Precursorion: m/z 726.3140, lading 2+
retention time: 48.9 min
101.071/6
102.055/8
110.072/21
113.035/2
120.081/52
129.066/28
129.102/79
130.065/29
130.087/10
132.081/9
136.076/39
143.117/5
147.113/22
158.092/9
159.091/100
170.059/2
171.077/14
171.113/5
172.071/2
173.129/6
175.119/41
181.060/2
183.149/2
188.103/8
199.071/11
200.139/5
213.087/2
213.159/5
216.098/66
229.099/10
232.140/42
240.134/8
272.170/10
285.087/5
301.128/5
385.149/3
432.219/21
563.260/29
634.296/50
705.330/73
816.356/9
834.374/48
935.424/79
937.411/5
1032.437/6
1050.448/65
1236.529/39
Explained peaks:
- 102.055: immonium E
- 158.092: y1-NH3
- 159.091: immonium W
- 175.119: y1
- 188.103: a2
- 199.071: b2-NH3
- 216.098: b2
- 232.140: y2
- 301.128: int NW
- 385.149: b3-NH3
- 432.219: y4
- 563.260: y5
- 634.296: y6
- 705.330: y7
- 834.374: y8
- 935.424: y9
- 1032.437: y10-H2O
- 1050.448: y10
- 1236.529: y11
Candidate: TNWDTEAAMAEGR
Est. probability: 0.99
Could also be: none
PTMs: none
Matched intensity: 64%
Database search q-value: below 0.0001
Observed mass: 1450.613 Da
Order taken from the database: T1-N2, A10-E11

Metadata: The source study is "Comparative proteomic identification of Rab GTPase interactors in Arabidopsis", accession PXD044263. Sample from Arabidopsis thaliana. The study sought candidate interactors of post-Golgi Rab GTPases in Arabidopsis roots. GFP-tagged RAB-A5c, RAB-A2a and RAB-G3f were pulled down with anti-GFP beads from crosslinked microsomes, with untagged wild-type Col-0 plants as control, about three replicates per line. Interactor lists were ranked by comparing the proteomes. Sample details: strain: Col-0; material: roots; treatment: naphthyl acetic acid; dose: 5 µM; time: 3 days after treatment (17 days growth); medium: 0.3x Murashige and Skoog, 1% sucrose, liquid; extract: anti-GFP co-immunoprecipitation of crosslinked microsomes. The protease here was trypsin. Mass spectrometer: Q Exactive.